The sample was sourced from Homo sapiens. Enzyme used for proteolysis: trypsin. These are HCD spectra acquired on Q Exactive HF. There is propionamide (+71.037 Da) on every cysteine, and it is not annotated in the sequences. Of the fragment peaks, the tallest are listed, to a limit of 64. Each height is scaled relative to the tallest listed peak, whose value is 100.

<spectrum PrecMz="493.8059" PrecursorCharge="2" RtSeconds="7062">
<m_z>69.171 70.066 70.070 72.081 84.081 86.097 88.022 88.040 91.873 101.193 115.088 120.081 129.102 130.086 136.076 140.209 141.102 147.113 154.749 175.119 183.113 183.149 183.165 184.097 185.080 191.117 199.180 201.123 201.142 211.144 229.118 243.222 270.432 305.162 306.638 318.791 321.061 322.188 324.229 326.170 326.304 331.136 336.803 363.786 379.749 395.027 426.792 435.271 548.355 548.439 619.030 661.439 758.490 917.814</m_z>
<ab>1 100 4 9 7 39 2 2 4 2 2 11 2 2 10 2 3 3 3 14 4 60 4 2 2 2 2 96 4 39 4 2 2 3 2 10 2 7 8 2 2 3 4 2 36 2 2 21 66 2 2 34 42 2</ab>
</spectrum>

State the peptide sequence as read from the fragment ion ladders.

The precursor is at m/z 493.8059, its charge is 2+, and its neutral mass is 985.597 Da.

The y ladder begins at 19.018 (water plus a proton) and is read from the C-terminus:
y1 175.119: +156.101 = R
y2 322.188: +147.069 = F
y3 435.271: +113.083 = L/I
y4 548.355: +113.084 = L/I
y5 661.439: +113.084 = L/I
y6 758.490: +97.051 = P
MH+ exceeds the last y ion by 228.11, corresponding to a gap that fits D + L/I, or E + V (order open)

b series from the N-terminal end, starting value H+ (1.007):
b2 229.118: +228.111 = a gap that fits D + L/I, or E + V, or M + P (order open)
b3 326.170: +97.052 = P

These singly charged ions give only part of the sequence: <gap 228.111>PLLLFR. Each L may be isoleucine.

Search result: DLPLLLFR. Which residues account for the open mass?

DL weighs 228.111, for the gap of 228.111.
Calculated mass 985.596 Da; observed 985.597 Da.

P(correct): 99%
Fragment assignments:
* 175.119 = y1
* 322.188 = y2
* 435.271 = y3
* 548.355 = y4
* 661.439 = y5
* 758.490 = y6
* 379.749 = y6^2
* 229.118 = b2
* 326.170 = b3
* 305.162 = y2-NH3
* 88.040 = a1
* 201.123 = a2
* 183.149 = int LP-CO
* 211.144 = int LP
* 324.229 = int LPL
* 70.066 = imm(P)
* 86.097 = imm(L/I)
* 120.081 = imm(F)